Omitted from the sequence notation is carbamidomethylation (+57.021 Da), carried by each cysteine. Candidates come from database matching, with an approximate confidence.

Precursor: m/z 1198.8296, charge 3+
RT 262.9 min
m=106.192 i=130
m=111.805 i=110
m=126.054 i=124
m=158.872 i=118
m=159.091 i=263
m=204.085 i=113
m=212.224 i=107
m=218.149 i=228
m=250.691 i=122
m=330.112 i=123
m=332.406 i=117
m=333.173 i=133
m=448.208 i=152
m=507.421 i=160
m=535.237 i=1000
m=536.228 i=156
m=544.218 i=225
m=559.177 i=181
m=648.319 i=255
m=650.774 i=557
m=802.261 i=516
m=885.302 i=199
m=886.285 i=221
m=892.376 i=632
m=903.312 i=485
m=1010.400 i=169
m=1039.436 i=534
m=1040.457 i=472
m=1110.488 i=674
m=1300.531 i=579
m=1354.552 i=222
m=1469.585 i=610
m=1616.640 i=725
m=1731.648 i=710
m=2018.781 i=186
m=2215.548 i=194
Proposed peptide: [Carbamyl]-MGDNDNETLANVTSATWDFDDEAFDEISDDAK
Chance of being right: 90%
Molecular formula: C149H216N38O64S; Calculated mass: 3593.4536 Da; Mass error: +3.7 ppm; Share of listed intensity explained: 60%; Protein: Myosin light chain kinase, smooth muscle (MYLK, Q15746); Residues: 1662-1693; Order not fixed by the main ion series: M1-A15, T16-W17, D21-E22, D25-E26, A31-K32
Ion assignments: 159.09 (imm(W)); 218.15 (y2+); 333.17 (y3+); 448.21 (y4+); 535.24 (y5+); 648.32 (y6+); 892.38 (y8+); 1039.44 (y9+); 1110.49 (y10+); 1300.53 (b12-NH3+); 1354.55 (y12+); 1469.59 (y13+); 1616.64 (y14+); 1731.65 (y15+); 2018.78 (y17+)

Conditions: Sample from Homo sapiens. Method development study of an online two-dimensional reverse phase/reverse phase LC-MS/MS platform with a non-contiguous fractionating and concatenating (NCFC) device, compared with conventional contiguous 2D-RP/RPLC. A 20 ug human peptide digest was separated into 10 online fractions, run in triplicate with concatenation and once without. Conditions of this sample: fraction: 10. Fragmentation method: HCD.